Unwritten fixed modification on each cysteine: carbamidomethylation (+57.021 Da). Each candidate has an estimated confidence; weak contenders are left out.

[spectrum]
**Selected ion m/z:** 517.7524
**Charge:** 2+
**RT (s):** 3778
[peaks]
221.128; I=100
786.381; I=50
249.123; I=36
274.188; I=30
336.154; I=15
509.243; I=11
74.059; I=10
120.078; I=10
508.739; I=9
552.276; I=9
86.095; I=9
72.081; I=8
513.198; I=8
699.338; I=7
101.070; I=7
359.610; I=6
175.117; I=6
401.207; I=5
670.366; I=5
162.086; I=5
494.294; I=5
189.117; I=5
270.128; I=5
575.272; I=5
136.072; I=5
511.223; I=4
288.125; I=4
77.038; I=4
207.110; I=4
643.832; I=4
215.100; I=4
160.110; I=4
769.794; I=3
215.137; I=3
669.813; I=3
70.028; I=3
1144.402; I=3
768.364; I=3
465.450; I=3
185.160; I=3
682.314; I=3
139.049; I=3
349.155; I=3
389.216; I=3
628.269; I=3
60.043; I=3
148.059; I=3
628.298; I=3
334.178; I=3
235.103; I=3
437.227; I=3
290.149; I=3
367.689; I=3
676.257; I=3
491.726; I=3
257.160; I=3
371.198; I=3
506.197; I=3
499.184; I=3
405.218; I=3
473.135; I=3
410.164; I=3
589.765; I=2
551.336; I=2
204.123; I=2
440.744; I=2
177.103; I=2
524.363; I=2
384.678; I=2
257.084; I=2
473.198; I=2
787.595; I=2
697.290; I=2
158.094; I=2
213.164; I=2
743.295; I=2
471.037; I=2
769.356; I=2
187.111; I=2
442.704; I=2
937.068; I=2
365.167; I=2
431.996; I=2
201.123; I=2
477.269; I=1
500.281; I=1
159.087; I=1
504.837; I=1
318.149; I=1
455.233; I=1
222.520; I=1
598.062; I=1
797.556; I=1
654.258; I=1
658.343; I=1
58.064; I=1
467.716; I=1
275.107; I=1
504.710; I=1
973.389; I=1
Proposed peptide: TFSFYDVR
Probability correct: 0.99
Theoretical neutral mass: 1033.4869 Da; Matched intensity: 62%; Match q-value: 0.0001; Source protein: Dimethyl sulfoxide reductase (dmsA, I3R6N6); Protein positions: 789-796; Species: Haloferax mediterranei; Observed mass: 1033.490 Da
Fragment matches: 60.04: imm(S), 72.08: imm(V), 74.06: a1, 120.08: imm(F), 158.09: y1-NH3, 175.12: y1, 215.10: int(DV), 221.13: a2, 249.12: b2, 257.16: y2-NH3, 274.19: y2, 318.15: b3-H2O, 336.15: b3, 371.20: y3-H2O, 389.22: y3, 508.74: precursor-H2O++, 509.24: precursor-NH3++, 513.20: int(SFYD), 552.28: y4, 628.27: b5-H2O, 682.31: y5-NH3, 699.34: y5, 743.30: b6-H2O, 768.36: y6-H2O, 769.36: y6-NH3, 786.38: y6

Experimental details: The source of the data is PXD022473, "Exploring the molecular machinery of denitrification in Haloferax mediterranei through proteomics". The sample derives from Haloferax mediterranei ATCC 33500. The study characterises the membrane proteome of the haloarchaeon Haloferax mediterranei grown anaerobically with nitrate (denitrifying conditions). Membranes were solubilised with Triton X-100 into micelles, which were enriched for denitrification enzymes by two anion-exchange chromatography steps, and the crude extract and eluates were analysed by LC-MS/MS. Sample details: strain: R-4 (ATCC 33500); material: membrane fraction (detergent micelles); genotype: wild type; treatment: anaerobic with 50 mM nitrate (denitrifying); time: 6 days anaerobic incubation; medium: 20% salt water with 0.5% yeast extract; extract: Triton X-100 solubilised membrane proteins; method: reversed-phase peptide LC, positive ESI QTOF, Auto MS/MS. The proteins had been digested by trypsin. The technique used to fragment the peptides was CID.